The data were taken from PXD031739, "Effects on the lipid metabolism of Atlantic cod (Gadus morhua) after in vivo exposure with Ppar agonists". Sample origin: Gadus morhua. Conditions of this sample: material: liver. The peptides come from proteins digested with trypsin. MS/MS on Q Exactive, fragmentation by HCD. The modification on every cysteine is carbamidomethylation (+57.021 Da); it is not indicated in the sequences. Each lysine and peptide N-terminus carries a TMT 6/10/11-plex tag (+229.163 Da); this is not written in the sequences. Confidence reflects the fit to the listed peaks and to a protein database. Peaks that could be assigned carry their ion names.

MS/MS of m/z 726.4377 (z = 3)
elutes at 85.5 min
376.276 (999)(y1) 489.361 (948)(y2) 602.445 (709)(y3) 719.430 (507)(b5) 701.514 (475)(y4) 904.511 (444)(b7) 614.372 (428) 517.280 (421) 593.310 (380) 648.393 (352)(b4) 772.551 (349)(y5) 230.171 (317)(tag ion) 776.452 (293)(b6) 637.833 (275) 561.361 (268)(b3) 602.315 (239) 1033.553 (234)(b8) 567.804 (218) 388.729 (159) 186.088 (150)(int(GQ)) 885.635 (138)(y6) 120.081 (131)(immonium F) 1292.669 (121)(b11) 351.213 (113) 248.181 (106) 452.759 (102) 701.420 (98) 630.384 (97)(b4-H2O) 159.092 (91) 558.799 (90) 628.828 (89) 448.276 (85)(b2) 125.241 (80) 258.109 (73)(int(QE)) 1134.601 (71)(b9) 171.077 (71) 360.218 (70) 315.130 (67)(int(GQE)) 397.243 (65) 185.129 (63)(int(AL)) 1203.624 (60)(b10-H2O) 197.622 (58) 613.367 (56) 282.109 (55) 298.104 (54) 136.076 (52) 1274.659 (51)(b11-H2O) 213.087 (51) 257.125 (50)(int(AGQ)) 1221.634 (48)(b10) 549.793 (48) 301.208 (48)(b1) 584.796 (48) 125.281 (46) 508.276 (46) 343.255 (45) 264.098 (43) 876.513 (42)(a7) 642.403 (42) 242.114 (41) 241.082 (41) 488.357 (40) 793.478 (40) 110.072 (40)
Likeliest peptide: AFLSAGQETSALAVLLK (almost certain)
Modified residues: only the fixed ones; Molecular formula: C94[13C]8H171N21[15N]2O28; Precursor mass error: +1.8 ppm; Taxon: Gadus morhua; Neutral mass: 2176.291 Da; Order not fixed by the main ion series: none